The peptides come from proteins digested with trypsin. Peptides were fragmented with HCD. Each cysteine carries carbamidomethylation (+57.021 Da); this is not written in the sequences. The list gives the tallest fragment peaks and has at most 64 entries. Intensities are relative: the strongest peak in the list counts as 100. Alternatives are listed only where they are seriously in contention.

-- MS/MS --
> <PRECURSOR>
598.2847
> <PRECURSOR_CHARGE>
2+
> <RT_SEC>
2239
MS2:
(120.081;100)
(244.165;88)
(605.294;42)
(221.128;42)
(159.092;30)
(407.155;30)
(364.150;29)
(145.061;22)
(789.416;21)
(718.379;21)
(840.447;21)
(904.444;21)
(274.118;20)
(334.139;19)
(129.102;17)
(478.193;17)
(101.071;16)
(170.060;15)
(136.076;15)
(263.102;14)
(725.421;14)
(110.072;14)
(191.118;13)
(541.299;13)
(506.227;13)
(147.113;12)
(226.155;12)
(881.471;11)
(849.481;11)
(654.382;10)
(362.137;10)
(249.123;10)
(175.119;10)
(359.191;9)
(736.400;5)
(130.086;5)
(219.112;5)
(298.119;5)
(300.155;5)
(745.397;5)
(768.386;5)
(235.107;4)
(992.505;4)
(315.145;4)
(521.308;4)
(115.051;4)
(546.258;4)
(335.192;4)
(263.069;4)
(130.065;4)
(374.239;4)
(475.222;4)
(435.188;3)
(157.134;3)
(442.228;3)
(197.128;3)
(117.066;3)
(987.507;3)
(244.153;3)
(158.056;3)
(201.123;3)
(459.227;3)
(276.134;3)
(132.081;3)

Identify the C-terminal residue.
K (lysine).

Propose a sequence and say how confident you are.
{"(+43.01)-TFDAIVM(+15.99)DPK": "90%"}

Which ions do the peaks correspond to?
a1 (117.07), imm F (120.08), y1-H2O (129.10), y1-NH3 (130.09), b1 (145.06), y1 (147.11), y2-H2O (226.16), int. FD-CO (235.11), y2 (244.17), int. M(+15.99)D (263.07), int. FD (263.10), b2-H2O (274.12), int. DAI (300.16), int. FDA (334.14), y3 (359.19), int. VM(+15.99)D (362.14), b3 (407.16), y4-CH4SO (442.23), int. IVM(+15.99)D (475.22), b4 (478.19), y4 (506.23), y5-CH4SO (541.30), y5 (605.29), y6-CH4SO (654.38), y6 (718.38), y7-CH4SO (725.42), y7 (789.42), y8-CH4SO (840.45), y8 (904.44), y9-CH4SO (987.51)

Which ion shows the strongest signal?
m/z 120.081: imm F, the immonium ion of phenylalanine.

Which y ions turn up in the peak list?
y1, y2, y3, y4, y5, y6, y7 and y8.

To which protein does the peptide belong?
Protein disulfide-isomerase A4 (Pdia4, P08003), residues 527 to 536.